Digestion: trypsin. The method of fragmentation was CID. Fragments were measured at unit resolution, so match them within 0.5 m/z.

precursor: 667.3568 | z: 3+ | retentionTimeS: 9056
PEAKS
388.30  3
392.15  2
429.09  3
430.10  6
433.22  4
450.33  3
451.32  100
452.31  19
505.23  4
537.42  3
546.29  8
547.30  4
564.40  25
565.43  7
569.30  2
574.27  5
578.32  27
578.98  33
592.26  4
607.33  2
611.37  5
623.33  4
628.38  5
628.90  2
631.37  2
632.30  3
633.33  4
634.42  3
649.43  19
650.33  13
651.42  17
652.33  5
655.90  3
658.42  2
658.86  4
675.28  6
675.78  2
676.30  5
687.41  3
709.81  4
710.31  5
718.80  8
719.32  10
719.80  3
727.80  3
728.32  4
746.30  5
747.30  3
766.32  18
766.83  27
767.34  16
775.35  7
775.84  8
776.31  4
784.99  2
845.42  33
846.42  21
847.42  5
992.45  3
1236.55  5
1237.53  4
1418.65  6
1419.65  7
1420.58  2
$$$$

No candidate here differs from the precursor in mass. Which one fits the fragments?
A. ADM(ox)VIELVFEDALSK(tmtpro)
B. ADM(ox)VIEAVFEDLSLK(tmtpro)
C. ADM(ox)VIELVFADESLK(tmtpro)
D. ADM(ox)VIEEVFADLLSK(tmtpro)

B, ADM(ox)VIEAVFEDLSLK(tmtpro). Matched b and y ion counts: 7 for A, 13 for B, 8 for C and 7 for D.

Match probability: 99%
Assigned peaks:
451.32 → y1 +K(tmtpro)
564.40 → y2 +L
651.42 → y3 +S
578.32 → y7++
433.22 → b4
546.29 → b5 +I
746.30 → b7 +EA
845.42 → b8 +V
992.45 → b9 +F
1236.55 → b11 +ED
1418.65 → b13-H2O
766.32 → b14-H2O++
452.31 → y1 M+1
547.30 → b5 M+1
565.43 → y2 M+1
652.33 → y3 M+1
747.30 → b7 M+1
846.42 → b8 M+1
1237.53 → b11 M+1